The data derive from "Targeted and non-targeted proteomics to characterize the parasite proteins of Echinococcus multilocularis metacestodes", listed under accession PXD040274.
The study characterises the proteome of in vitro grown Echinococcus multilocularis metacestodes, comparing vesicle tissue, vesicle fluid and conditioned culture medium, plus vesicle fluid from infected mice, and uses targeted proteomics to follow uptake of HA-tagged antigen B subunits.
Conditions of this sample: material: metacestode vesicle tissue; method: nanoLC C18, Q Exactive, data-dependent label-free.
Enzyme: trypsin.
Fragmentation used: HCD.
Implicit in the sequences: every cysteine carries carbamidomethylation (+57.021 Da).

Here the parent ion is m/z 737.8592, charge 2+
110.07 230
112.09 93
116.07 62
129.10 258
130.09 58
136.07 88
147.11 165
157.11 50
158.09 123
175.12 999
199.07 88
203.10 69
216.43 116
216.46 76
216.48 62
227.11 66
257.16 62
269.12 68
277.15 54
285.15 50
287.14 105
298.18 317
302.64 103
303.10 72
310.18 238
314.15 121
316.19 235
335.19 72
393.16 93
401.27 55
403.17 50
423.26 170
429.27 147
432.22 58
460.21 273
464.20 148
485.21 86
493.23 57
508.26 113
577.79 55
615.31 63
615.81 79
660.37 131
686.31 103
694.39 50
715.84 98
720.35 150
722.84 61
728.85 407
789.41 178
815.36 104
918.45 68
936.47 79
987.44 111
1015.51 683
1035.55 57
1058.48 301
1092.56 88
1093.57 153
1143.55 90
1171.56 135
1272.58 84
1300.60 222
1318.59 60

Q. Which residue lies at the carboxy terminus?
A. Arginine, symbol R.

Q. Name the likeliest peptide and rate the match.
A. (+42.01)-SSSRPEETAAIER (99%)

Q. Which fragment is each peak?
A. 112.09 imm. R-NH3; 157.11 y1-H2O; 158.09 y1-NH3; 175.12 y1; 199.07 b2-H2O; 287.14 y2-NH3; 460.21 b4; 485.21 b9-H2O²⁺; 508.26 y9²⁺; 577.79 y10-NH3²⁺; 660.37 y6; 686.31 b6; 728.85 prec-H2O²⁺; 789.41 y7; 815.36 b7; 918.45 y8; 987.44 b9; 1015.51 y9; 1058.48 b10; 1171.56 b11; 1300.60 b12

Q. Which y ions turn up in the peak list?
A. y1, y6, y7, y8 and y9.

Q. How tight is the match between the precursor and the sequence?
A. That is an error of -1.4 ppm, since the calculated m/z is 737.8603.

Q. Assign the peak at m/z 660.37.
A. m/z 660.37: y6, the last 6 residues (TAAIER), charge 1+.

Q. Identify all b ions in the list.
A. b4, b6, b7, b9, b10, b11 and b12.